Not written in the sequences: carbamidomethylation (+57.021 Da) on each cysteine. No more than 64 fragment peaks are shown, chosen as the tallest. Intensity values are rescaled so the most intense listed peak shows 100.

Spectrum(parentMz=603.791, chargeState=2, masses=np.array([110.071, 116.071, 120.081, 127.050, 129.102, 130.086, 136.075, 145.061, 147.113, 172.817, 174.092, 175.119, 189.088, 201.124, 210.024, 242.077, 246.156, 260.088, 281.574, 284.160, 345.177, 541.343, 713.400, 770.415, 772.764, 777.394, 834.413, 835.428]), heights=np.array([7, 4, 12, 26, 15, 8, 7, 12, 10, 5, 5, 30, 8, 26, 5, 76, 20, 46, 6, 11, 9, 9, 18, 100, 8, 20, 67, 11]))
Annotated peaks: y1 +R (175.119), y2 +A (246.156), y7 (777.394), y8 +G (834.413), b2 +GS (145.061), b3 +D (260.088), y5-CH4SO (541.343), y8-CH4SO (770.415), b2-H2O (127.050), b3-H2O (242.077)
Candidate: GSDLGGDM(ox)VIAR
Assignment confidence: 99%
Modified residues: oxidation on M8
Calculated mass: 1205.5710 Da
Bond coverage: 6 of 11
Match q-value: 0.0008
Source protein: Glutamate--tRNA ligase (gltX, Q8L1E5)
Residues: 169-180
Species: Synechococcus elongatus
Order taken from the database: G1-S2, G6-I10

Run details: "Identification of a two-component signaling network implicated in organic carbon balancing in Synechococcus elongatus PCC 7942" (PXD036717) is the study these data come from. The sample comes from Synechococcus elongatus PCC 7942 = FACHB-805. APEX2 proximity labeling with biotin phenol and H2O2, streptavidin enrichment, SDS-PAGE, in-gel trypsin digestion; nanoLC C18 with Easy-nLC 1000, Q Exactive, top-15 DDA with HCD. Experimental condition: strain: PCC 7942; material: cells; genotype: sucrose export strain (CscB-SPS); extract: streptavidin-enriched biotinylated proteins; comparison: RpaA-APEX2 bait versus parent strain without fusion. Protease used: trypsin. Spectra were acquired on Q Exactive. Charge deconvolution was applied to those fragments whose charge was readable.